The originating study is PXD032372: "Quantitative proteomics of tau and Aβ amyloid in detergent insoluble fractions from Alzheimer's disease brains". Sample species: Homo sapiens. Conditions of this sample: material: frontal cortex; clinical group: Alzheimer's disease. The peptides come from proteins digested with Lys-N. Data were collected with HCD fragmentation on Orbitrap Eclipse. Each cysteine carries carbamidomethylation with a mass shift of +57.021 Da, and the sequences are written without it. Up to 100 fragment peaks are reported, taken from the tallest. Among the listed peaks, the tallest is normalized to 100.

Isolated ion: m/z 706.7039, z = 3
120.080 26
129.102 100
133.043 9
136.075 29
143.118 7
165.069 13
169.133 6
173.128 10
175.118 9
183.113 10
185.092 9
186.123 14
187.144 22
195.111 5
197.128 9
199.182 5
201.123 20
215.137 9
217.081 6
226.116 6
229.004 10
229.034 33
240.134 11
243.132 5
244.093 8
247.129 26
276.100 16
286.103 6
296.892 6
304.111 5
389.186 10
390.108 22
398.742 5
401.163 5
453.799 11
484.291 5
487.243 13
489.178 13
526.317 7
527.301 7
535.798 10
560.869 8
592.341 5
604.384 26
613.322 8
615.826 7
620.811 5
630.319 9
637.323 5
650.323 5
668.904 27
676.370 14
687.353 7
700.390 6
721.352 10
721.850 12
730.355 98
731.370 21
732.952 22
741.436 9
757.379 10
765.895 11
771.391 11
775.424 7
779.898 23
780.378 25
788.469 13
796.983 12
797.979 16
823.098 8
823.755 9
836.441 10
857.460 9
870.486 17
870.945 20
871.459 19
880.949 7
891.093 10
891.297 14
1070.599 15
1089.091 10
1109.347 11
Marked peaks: b12^2 (730.36), y2 (247.13), b13^2 (779.90), internal CND (390.11), b15-H2O^2 (870.95), b7 (870.49), b9 (1070.60), b12-NH3^2 (721.85), b13-NH3^2 (771.39), b9^2 (535.80), b14^2 (836.44), b12-H2O^2 (721.35), b6 (741.44), imm(C(cam)) (133.04), b9-NH3^2 (527.30), b10^2 (615.83)
ID: KIEKELETVCNDVLSLLD [fairly high]
PTMs: only the fixed ones
Monoisotopic mass: 2117.0926 Da
Share of listed intensity explained: 27%
Bond coverage: 8 of 17
Protein match: 14-3-3 protein eta (YWHAH, Q04917)
Position in protein: 88-105
Stretches of unproven order: K1-L6, T8-V9, N11-D12, S15-L16, L17-D18